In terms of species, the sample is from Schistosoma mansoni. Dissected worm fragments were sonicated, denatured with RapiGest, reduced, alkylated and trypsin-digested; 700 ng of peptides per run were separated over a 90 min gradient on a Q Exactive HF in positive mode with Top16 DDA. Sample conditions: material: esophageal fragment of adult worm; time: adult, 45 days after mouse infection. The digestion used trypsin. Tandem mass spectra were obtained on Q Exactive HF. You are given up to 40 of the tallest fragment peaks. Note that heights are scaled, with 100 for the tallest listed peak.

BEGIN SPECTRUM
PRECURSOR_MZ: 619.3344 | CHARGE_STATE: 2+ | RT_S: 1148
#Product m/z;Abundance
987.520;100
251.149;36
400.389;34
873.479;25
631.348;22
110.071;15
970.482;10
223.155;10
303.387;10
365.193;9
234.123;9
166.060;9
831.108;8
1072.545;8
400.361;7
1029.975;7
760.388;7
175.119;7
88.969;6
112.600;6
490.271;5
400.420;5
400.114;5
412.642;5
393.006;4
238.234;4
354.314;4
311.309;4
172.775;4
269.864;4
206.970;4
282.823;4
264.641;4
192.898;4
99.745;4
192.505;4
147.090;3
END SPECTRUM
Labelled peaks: 175.12 [y1 +R]; 631.35 [y5]; 760.39 [y6 +E]; 873.48 [y7 +L]; 987.52 [y8 +N]; 251.15 [b2 +LH]; 365.19 [b3 +N]; 223.16 [a2]; 110.07 [imm. H]
Top hit: LHNLEAEQKR, secure, 99%
Molecular formula: C52H88N18O17
Error: -2.6 ppm
Matched intensity: 56%
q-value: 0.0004
Order taken from the database: L1-H2, A6-K9